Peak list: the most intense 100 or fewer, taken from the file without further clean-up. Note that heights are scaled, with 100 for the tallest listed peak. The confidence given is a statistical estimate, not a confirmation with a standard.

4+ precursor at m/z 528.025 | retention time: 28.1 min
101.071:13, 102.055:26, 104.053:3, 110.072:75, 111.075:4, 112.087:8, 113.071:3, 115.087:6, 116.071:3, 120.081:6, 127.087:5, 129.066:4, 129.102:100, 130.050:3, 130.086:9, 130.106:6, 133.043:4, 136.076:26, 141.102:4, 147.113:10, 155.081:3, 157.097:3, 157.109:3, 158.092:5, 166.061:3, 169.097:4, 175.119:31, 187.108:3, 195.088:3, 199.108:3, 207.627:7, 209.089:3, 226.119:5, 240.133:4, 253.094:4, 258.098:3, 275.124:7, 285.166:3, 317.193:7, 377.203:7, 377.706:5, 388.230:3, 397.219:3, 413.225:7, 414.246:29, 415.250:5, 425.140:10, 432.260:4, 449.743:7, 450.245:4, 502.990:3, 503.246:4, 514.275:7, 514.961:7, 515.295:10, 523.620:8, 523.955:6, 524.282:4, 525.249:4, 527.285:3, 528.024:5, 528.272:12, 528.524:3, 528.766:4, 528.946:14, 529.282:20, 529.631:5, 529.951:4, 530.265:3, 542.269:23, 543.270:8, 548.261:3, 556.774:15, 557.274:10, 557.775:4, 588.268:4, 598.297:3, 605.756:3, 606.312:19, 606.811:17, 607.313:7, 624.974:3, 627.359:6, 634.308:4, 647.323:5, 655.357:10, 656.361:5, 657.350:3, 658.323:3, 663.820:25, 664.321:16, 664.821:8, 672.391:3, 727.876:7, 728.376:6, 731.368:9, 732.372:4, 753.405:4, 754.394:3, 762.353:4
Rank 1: RQQELKDVGHRDQMAAAR, probability 0.99
Monoisotopic mass: 2108.0658 Da
Matched intensity: 49%
Protein match: Catenin alpha-1 (CTNNA1, P35221)
Taxon: Homo sapiens
Neutral mass: 2108.071 Da
Stretches of unproven order: R1-Q2, G9-R11, Q13-M14
Peaks accounted for: 175.119 y1 | 317.193 y3 | 388.230 y4 | 647.323 y6 | 762.353 y7 | 556.774 y10^2 | 606.312 y11^2 | 663.820 y12^2 | 727.876 y13^2 | 285.166 b2 | 413.225 b3 | 542.269 b4 | 655.357 b5 | 449.743 b7^2 | 598.297 b15^3 | 157.109 y1-H2O | 158.092 y1-NH3 | 548.261 y10-NH3^2 | 525.249 b4-NH3 | 514.275 a4 | 627.359 a5 | 528.024 precursor^4 | 101.071 immonium Q | 102.055 immonium E | 104.053 immonium M | 110.072 immonium H | 112.087 immonium R-NH3 | 111.075 immonium H 13C | 450.245 b7^2 13C | 528.272 precursor^4 13C | 528.524 precursor^4 13C2 | 543.270 b4 13C | 557.274 y10^2 13C | 557.775 y10^2 13C2 | 606.811 y11^2 13C | 607.313 y11^2 13C2 | 656.361 b5 13C | 664.321 y12^2 13C | 664.821 y12^2 13C2 | 728.376 y13^2 13C

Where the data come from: Sampled organism(s): Homo sapiens. The proteins underwent trypsin digestion. Fragmentation by HCD.